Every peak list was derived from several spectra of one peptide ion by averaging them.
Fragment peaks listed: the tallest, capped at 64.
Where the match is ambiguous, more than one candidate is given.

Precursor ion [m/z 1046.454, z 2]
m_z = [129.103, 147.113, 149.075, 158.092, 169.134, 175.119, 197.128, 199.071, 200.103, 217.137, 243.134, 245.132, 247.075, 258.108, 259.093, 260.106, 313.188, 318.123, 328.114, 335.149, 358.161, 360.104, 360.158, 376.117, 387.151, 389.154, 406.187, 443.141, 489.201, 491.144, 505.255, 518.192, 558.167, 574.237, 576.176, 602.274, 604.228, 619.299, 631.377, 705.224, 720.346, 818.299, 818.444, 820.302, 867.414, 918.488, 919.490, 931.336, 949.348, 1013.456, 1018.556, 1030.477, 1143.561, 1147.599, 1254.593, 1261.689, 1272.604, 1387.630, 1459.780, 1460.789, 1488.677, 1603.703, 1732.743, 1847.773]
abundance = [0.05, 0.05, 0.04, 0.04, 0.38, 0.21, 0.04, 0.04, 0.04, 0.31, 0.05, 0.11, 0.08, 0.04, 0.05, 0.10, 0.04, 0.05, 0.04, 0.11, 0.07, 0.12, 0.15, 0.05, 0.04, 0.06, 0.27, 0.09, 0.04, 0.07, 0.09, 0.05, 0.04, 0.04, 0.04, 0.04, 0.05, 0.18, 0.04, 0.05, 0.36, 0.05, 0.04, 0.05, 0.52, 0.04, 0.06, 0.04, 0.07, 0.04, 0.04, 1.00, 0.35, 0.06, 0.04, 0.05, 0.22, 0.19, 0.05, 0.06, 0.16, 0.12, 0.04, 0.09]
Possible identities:
1. LMDEDTDEIYFTNVAC(+57.02)R: almost certain, 99%
Modified residues: carbamidomethylation on C16; Formula: C88H134N22O33S2; Species: Escherichia coli; Residues the ladder does not order: L1-M2
Peak annotations: [(158.092, "y1-NH3"), (175.119, "y1"), (217.137, "a2"), (243.134, "int EI"), (245.132, "b2"), (247.075, "int MD"), (318.123, "y2-NH3"), (335.149, "y2"), (358.161, "int DEI"), (360.104, "int DED"), (360.158, "b3"), (376.117, "int MDE"), (406.187, "y3"), (489.201, "b4"), (491.144, "int MDED"), (505.255, "y4"), (602.274, "y5-NH3"), (604.228, "b5"), (619.299, "y5"), (720.346, "y6"), (820.302, "b7"), (867.414, "y7"), (931.336, "b8-H2O"), (949.348, "b8"), (1013.456, "y8-NH3"), (1030.477, "y8"), (1143.561, "y9"), (1254.593, "y10-H2O"), (1272.604, "y10"), (1387.630, "y11"), (1488.677, "y12"), (1603.703, "y13"), (1732.743, "y14"), (1847.773, "y15")]

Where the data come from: The biological material was derived from Escherichia coli. The experiment used HCD for fragmentation.